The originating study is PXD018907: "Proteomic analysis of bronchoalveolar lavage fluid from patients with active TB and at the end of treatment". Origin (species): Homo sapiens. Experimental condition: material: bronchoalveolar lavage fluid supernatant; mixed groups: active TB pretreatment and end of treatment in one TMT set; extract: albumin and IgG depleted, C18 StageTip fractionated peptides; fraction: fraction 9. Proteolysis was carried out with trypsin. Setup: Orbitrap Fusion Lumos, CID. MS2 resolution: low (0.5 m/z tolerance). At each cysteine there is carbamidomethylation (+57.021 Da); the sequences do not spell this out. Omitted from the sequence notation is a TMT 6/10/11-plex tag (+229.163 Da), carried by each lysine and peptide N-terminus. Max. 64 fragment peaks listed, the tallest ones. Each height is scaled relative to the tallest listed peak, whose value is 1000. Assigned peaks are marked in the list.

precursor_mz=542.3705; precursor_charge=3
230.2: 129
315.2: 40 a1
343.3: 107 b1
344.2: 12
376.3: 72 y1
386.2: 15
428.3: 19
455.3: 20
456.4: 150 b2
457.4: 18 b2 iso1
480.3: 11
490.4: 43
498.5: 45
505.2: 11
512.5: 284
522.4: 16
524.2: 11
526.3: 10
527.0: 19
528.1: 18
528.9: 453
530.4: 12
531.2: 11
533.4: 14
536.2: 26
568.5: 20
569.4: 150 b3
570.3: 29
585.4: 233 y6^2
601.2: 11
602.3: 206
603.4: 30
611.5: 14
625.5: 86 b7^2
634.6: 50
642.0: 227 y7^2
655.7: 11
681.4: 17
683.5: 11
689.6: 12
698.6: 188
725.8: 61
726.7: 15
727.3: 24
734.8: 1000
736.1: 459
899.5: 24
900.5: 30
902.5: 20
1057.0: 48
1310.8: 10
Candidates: {"LLIKEPPK": "fairly confident, 95%"}
Mods: only the fixed ones | Formula: C69[13C]12H140N13[15N]3O17 | Precursor error: +0.0 ppm | Explained intensity: 24% | Bond coverage: 4 of 7 | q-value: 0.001 | Observed mass: 1624.090 Da | Residues whose order the peaks leave open: K4-P7